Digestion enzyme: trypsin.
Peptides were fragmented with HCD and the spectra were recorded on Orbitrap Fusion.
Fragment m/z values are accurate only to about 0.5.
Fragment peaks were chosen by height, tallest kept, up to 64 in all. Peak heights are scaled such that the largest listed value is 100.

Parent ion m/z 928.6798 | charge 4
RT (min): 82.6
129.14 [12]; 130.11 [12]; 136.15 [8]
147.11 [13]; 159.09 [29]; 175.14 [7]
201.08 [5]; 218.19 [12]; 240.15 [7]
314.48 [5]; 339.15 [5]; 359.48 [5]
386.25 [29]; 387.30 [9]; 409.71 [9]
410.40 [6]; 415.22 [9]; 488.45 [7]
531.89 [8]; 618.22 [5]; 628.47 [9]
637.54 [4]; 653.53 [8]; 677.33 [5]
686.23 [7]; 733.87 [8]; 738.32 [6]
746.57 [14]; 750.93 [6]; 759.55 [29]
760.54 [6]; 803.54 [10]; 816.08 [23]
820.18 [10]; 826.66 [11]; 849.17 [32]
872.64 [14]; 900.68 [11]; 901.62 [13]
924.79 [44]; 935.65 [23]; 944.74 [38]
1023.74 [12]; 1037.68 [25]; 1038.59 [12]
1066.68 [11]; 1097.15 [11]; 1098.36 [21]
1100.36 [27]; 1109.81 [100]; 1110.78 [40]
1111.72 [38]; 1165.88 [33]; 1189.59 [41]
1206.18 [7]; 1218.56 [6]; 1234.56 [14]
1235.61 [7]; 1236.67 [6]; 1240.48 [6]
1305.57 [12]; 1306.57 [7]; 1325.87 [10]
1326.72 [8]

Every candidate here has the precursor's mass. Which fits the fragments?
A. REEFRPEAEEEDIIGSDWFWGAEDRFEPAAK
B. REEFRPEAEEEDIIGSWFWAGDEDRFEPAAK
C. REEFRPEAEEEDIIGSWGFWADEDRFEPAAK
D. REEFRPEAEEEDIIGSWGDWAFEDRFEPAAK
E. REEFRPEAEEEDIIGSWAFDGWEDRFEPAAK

REEFRPEAEEEDIIGSWFWAGDEDRFEPAAK, option B. Counting the matched b and y ions gives 21 for A, 31 for B, 23 for C, 24 for D and 25 for E.

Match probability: 0.99
Assignments:
129.14	a1 or y1-H2O
147.11	y1
159.09	immonium W
201.08	y2-NH3
218.19	y2
386.25	y4
387.30	y4 M+1
409.71	y7^2
415.22	b3
531.89	y9^2
637.54	b10^2
653.53	y12^2
746.57	y13^2
759.55	b12^2
816.08	b13^2
820.18	y14^2
872.64	b14^2
935.65	b16-H2O^2
944.74	b16^2
1037.68	b17^2
1066.68	b26^3
1098.36	y19^2
1109.81	b27^3
1165.88	b29^3
1189.59	b30^3
1234.56	y11
1235.61	y11 M+1
1305.57	y12
1306.57	y12 M+1
1325.87	b22^2